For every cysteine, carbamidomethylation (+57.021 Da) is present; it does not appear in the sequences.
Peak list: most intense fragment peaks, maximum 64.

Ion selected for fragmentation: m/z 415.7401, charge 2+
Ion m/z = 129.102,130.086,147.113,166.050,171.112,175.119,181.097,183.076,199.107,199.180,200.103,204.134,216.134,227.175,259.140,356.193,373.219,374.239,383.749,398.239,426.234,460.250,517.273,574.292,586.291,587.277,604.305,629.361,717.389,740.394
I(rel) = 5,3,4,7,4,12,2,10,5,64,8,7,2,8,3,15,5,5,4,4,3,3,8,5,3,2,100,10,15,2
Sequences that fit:
1. IISGSPTR (confidence 0.99)
Modifications: none
Theoretical neutral mass: 829.4658 Da
Mass error: -0.1 ppm
Intensity explained: 76%
Bonds covered: 6 of 7
Taxon: Synechococcus elongatus
Observed mass: 829.466 Da
Residues the ladder does not order: P6-T7
Peaks accounted for:
175.119  y1
373.219  y3
460.250  y4
517.273  y5
259.140  y5 2+
604.305  y6
717.389  y7
227.175  b2
356.193  y3-NH3
586.291  y6-H2O
587.277  y6-NH3
199.180  a2
171.112  PT-CO internal
181.097  PT-H2O internal
199.107  PT internal

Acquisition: The sample derives from Synechococcus elongatus PCC 7942 = FACHB-805. Sample conditions: strain: PCC 7942; material: isolated thylakoid membranes; genotype: wild type; medium: BG11; treatment: growth light (40 µmol photons m-2 s-1); time: 14 days. For digestion, trypsin was used. MS/MS acquired on Q Exactive.